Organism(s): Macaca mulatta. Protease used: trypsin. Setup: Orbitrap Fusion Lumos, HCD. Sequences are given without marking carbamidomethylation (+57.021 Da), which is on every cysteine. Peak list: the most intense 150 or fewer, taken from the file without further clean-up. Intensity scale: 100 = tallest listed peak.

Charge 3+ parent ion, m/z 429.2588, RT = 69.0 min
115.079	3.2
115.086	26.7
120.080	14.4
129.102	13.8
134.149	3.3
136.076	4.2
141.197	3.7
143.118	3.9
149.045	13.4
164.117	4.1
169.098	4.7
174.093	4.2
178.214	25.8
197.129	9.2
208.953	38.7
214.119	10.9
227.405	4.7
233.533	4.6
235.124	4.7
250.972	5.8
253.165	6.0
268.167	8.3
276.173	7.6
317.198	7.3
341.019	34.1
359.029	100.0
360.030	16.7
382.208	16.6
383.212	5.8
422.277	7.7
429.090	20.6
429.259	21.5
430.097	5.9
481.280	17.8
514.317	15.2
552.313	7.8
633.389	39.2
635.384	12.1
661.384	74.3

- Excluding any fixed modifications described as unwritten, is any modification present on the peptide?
  None to report.

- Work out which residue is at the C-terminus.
  K = lysine.

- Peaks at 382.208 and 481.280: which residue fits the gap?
  gap=99.072; residue=valine (V); residue mass=99.068

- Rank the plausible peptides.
  PAVNVAVNVFKK
Confidence: 99%

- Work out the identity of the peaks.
  * 422.277 = y_3
* 635.384 = y_5
* 169.098 = b_2
* 268.167 = b_3
* 382.208 = b_4
* 481.280 = b_5
* 552.313 = b_6
* 129.102 = y_1-H2O
* 429.259 = precursor+++
* 120.080 = imm F
* 383.212 = b_4 M+1

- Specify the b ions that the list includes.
  b2, b3, b4, b5 and b6.

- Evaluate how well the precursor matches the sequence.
  m/z (calc) = 429.2591; error = -0.6 ppm.

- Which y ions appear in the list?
  y3 and y5.

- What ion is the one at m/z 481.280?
  Identity of m/z 481.280: b_5 - the first 5 residues (PAVNV), charge 1+.